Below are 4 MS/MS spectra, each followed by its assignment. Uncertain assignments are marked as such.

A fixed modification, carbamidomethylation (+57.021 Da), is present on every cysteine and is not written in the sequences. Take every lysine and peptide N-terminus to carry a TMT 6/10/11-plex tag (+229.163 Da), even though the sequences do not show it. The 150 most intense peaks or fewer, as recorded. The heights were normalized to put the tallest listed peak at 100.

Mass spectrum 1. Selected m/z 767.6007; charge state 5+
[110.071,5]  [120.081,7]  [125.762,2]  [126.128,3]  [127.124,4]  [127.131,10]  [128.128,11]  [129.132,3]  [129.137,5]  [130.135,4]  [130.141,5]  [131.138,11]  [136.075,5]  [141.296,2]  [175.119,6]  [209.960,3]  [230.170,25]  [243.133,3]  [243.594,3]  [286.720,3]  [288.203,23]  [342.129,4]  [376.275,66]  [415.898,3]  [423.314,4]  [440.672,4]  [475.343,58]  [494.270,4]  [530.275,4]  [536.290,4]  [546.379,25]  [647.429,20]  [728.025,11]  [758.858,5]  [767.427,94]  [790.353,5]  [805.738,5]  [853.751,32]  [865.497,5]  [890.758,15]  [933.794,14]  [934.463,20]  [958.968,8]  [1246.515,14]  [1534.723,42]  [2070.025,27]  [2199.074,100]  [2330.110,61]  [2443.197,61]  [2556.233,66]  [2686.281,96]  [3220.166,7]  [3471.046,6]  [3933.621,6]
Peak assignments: 110.071 [Imm-H]; 126.128 [reporter]; 127.124 [reporter]; 127.131 [reporter]; 128.128 [reporter]; 129.132 [reporter]; 129.137 [reporter]; 130.135 [reporter]; 130.141 [reporter]; 131.138 [reporter]; 230.170 [whole tag]; 243.133 [internal LE]; 376.275 [y1]; 475.343 [y2]; 530.275 [b3]; 546.379 [y3]; 647.429 [y4]; 790.353 [b5]; 865.497 [y6]; 933.794 [b20^3+]; 2070.025 [b14]; 2199.074 [b15]; 2330.110 [b16]; 2443.197 [b17]; 2686.281 [b19]
Candidate: GQDMETEAHQNKLEEMINELAVAM(+15.99)TAVK, probability 90%
Chemical formula: C154[13C]12H276N39[15N]3O54S3
Precursor error: +1.4 ppm
Bond coverage: 13 of 27
From protein: Transmembrane emp24 domain-containing protein 2 (TMED2, Q15363)
Position in protein: 118-145
Taxon: Homo sapiens

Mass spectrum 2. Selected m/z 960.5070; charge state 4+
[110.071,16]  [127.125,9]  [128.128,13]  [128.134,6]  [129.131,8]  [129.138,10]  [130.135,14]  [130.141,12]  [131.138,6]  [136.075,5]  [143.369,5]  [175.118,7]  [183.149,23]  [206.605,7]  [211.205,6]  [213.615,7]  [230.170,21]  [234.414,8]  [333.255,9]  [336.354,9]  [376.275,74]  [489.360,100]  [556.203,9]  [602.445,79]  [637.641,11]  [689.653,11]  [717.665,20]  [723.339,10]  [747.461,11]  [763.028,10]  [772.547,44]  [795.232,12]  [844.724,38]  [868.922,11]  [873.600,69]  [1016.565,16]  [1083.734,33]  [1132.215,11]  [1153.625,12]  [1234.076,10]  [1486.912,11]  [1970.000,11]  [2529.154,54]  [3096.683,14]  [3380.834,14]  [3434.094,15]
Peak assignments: 110.071 [Imm-H]; 127.125 [reporter]; 128.128 [reporter]; 128.134 [reporter]; 129.131 [reporter]; 129.138 [reporter]; 130.135 [reporter]; 130.141 [reporter]; 131.138 [reporter]; 230.170 [whole tag]; 376.275 [y1]; 489.360 [y2]; 602.445 [y3]; 689.653 [b16^3+]; 723.339 [b17^3+]; 747.461 [b5]; 772.547 [y5]; 873.600 [y6]; 1016.565 [b8-CH4SO]; 1083.734 [y8]; 1153.625 [b9-CH4SO]; 2529.154 [b20]
Candidate: FVSAIEGM(+15.99)HPNQEDHETFVDINPLTGIILK, probability 90%
Chemical formula: C167[13C]8H274N40[15N]2O52S
Precursor error: -0.7 ppm
Bond coverage: 10 of 29
From protein: Lysosome membrane protein 2 (SCARB2, Q14108)
Position in protein: 349-378
Taxon: Homo sapiens

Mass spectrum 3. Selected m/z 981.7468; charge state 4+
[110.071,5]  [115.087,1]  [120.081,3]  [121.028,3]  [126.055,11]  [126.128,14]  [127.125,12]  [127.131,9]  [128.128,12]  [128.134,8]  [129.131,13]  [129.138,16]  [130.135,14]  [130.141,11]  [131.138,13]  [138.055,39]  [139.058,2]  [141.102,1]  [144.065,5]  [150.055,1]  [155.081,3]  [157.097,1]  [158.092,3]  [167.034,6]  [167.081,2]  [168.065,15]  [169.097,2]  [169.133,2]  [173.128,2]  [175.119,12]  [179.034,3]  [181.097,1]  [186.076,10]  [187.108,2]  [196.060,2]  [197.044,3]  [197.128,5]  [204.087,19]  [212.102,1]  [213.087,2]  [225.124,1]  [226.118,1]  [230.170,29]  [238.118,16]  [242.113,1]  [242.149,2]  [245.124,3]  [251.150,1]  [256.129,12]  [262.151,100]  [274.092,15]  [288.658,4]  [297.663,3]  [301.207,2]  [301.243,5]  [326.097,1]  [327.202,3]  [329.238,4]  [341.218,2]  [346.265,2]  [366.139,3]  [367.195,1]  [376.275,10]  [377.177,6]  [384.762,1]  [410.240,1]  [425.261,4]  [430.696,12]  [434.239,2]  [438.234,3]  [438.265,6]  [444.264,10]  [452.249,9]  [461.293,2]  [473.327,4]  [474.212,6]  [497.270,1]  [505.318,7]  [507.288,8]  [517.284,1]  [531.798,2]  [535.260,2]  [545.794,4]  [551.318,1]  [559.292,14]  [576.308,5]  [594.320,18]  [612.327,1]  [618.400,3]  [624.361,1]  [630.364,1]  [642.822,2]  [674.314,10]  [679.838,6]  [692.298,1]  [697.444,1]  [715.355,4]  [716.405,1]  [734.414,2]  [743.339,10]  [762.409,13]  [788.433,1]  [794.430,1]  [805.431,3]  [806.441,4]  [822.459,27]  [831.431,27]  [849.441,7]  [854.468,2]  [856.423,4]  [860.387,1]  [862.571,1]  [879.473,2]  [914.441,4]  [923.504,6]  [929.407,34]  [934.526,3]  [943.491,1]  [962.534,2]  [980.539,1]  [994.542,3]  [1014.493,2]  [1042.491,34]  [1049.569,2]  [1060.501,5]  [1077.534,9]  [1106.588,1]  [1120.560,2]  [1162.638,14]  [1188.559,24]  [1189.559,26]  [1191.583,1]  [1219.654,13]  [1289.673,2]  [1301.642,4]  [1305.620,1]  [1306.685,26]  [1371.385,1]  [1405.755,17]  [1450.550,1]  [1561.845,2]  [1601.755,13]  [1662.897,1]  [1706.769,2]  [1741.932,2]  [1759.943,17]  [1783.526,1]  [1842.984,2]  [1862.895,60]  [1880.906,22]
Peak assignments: 110.071 [Imm-H]; 126.128 [reporter]; 127.125 [reporter]; 127.131 [reporter]; 128.128 [reporter]; 128.134 [reporter]; 129.131 [reporter]; 129.138 [reporter]; 130.135 [reporter]; 130.141 [reporter]; 131.138 [reporter]; 158.092 [y1-NH3]; 175.119 [y1]; 226.118 [internal GPA]; 230.170 [whole tag]; 238.118 [internal PAS-H2O]; 242.113 [internal SPG]; 242.149 [internal LGA]; 256.129 [internal PAS]; 297.663 [b4-H3PO4^2+]; 301.207 [b1]; 341.218 [internal LGAV]; 425.261 [y3]; 430.696 [b6^2+]; 438.234 [internal PAATP]; 438.265 [b2]; 474.212 [b7^2+]; 497.270 [internal PASLQ]; 507.288 [b3-H2O]; 535.260 [internal PTAQH]; 545.794 [b9-H3PO4^2+]; 594.320 [b4-H3PO4]; 624.361 [y5]; 679.838 [b11^2+]; 692.298 [b4]; 715.355 [b12^2+]; 762.409 [b6-H3PO4]; 805.431 [y7-NH3]; 822.459 [y7]; 849.441 [b7-H3PO4]; 860.387 [b6]; 923.504 [y8]; 929.407 [b7-H2O]; 994.542 [y9]; 1042.491 [b8-H2O]; 1060.501 [b8]; 1162.638 [y11]; 1188.559 [b9]; 1189.559 [b9 isotope]; 1219.654 [y12]; 1301.642 [b10]; 1306.685 [y13]; 1405.755 [y14]; 1561.845 [y16]; 1662.897 [y17]; 1741.932 [y18-H2O]; 1759.943 [y18]; 1842.984 [y19-H3PO4]
Candidate: AHSS(+79.97)PASLQLGAVSPGTLT(+79.97)PTGVVSGPAATPTAQHLR, probability 35%; AHS(+79.97)SPASLQLGAVSPGTLT(+79.97)PTGVVSGPAATPTAQHLR, probability 30%; AHSS(+79.97)PASLQLGAVS(+79.97)PGTLTPTGVVSGPAATPTAQHLR, probability 15%; AHS(+79.97)SPASLQLGAVS(+79.97)PGTLTPTGVVSGPAATPTAQHLR, probability 10%
From protein: Transcriptional coactivator YAP1 (YAP1, P46937)
Position in protein: 125-161
Taxon: Homo sapiens

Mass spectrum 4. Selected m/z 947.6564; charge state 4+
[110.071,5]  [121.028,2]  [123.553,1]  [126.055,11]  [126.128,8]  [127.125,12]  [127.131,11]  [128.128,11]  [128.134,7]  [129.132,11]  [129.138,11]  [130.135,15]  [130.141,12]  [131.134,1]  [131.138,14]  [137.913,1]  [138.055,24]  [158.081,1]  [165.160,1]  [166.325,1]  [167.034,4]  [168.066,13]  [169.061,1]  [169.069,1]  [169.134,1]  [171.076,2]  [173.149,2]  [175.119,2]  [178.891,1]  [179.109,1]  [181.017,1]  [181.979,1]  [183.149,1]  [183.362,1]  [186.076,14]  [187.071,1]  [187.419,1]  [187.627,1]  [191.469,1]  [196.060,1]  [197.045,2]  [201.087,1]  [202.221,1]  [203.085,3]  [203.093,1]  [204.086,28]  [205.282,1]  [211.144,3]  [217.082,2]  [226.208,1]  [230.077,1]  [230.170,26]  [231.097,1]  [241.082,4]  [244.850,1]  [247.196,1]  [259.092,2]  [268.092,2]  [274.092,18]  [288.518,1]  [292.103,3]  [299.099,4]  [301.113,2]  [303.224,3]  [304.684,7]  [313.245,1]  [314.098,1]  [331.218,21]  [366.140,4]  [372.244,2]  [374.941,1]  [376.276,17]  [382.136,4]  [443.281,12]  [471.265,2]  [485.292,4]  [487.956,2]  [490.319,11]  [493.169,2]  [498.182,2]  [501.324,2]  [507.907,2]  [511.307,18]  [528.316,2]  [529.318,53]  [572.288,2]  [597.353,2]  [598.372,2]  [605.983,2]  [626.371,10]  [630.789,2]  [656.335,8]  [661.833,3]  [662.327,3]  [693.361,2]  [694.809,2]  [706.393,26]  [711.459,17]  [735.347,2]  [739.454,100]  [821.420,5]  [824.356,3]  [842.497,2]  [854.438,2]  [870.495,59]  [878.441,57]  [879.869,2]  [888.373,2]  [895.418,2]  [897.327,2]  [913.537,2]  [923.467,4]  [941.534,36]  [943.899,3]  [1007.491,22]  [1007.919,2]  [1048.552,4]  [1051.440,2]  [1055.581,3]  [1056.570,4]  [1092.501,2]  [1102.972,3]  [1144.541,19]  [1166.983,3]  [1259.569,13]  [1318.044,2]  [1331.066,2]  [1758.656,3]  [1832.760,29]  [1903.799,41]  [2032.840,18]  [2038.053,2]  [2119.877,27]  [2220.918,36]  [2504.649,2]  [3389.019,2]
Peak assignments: 110.071 [Imm-H]; 126.128 [reporter]; 127.125 [reporter]; 127.131 [reporter]; 128.128 [reporter]; 128.134 [reporter]; 129.132 [reporter]; 129.138 [reporter]; 130.135 [reporter]; 130.141 [reporter]; 131.134 [reporter]; 131.138 [reporter]; 169.061 [internal GE-H2O]; 183.149 [internal PL-CO]; 187.071 [internal GE]; 201.087 [internal EA]; 203.085 [internal MA]; 211.144 [internal PL]; 217.082 [internal SE]; 230.077 [internal ND]; 230.170 [whole tag]; 231.097 [internal TE]; 241.082 [internal EE-H2O]; 259.092 [internal EE]; 301.113 [internal AND]; 303.224 [a1]; 331.218 [b1]; 376.276 [y1]; 382.136 [internal EDH]; 490.319 [y2]; 501.324 [a3]; 511.307 [b3-H2O]; 529.318 [b3]; 598.372 [a4]; 626.371 [b4]; 694.809 [y10^2+]; 706.393 [y4]; 711.459 [a5]; 739.454 [b5]; 821.420 [y5]; 842.497 [a6]; 870.495 [b6]; 878.441 [y6]; 888.373 [y13^2+]; 913.537 [a7]; 941.534 [b7]; 1007.491 [y7]; 1007.919 [y16-H2O^2+]; 1051.440 [y17-H3PO4^2+]; 1055.581 [b8]; 1144.541 [y8]; 1259.569 [y9]; 1318.044 [y22-H3PO4^2+]; 1832.760 [y14]; 1903.799 [y15]; 2032.840 [y16]
Candidate: TPTPLMANDSTETS(+79.97)EAGEEEEDHEGDSENK, probability 45%; TPTPLMANDS(+79.97)TETSEAGEEEEDHEGDSENK, probability 30%; TPTPLMANDST(+79.97)ETSEAGEEEEDHEGDSENK, probability 10%; TPTPLMANDSTET(+79.97)SEAGEEEEDHEGDSENK, probability 5%
From protein: Synaptic vesicle membrane protein VAT-1 homolog-like (VAT1L, Q9HCJ6)
Position in protein: 383-412
Taxon: Homo sapiens

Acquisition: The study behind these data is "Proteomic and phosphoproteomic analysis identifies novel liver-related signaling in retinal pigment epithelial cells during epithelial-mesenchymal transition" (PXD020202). Derived from Homo sapiens. The study examines early signaling and protein abundance changes during epithelial-mesenchymal transition of human induced pluripotent stem cell-derived retinal pigment epithelium monolayers. EMT was induced by enzymatic dissociation or by co-treatment with TGF-beta and TNF-alpha, and the proteome and phosphoproteome were measured at 1 hour and 12 hours. Ten samples were multiplexed with TMT 10-plex. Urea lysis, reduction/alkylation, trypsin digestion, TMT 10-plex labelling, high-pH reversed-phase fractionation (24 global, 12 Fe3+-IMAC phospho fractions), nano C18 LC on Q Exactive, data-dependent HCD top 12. Peptides were produced with trypsin as the protease. Data acquired on Q Exactive. Peaks come from MaxQuant's processed lists, in which most multiply charged fragments are given as 1+.